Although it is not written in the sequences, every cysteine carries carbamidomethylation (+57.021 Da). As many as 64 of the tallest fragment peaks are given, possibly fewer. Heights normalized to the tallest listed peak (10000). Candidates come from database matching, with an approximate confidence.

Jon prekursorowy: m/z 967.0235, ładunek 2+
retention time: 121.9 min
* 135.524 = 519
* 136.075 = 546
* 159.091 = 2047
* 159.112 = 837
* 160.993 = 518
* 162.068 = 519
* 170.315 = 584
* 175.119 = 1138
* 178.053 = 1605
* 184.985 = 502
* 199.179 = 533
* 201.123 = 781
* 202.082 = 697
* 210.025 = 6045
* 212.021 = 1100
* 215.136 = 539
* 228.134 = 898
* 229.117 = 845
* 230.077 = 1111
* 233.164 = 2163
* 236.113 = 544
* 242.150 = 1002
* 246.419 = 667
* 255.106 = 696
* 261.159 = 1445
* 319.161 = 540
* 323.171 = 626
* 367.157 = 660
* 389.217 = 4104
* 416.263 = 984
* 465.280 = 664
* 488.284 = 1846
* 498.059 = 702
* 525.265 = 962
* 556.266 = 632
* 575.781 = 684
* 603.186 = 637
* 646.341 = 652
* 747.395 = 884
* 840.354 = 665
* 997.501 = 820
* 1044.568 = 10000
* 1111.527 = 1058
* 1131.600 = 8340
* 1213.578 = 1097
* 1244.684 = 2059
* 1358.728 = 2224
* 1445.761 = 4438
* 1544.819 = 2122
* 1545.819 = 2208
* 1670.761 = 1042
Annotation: y1 +R = 175.119; y3 +QL = 416.263; y6 +TTE = 747.395; y9 +PSL = 1044.568; y10 +S = 1131.600; y11 +L = 1244.684; y12 +N = 1358.728; y13 +S = 1445.761; y14 +V = 1544.819; b2 +FL = 261.159; b3 +Q = 389.217; b4 +V = 488.284; a2 = 233.164; internal LS = 201.123; internal SN = 202.082; internal QV = 228.134; internal LQ = 242.150; y14 iso1 = 1545.819
Best candidate: FLQVSNLSPSLTTEQLR - almost certain, 99%
Modifications: none | Elemental formula: C85H141N23O28 | Precursor mass error: +0.4 ppm | Share of listed intensity explained: 60% | Bonds covered: 10 of 16 | Measured neutral mass: 1932.032 Da | Residues whose order the peaks leave open: F1-L2, P9-L11, T12-E14, Q15-L16

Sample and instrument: The sample originates from Arabidopsis thaliana. Enzyme: trypsin. What were the spectra measured on? Q Exactive Plus.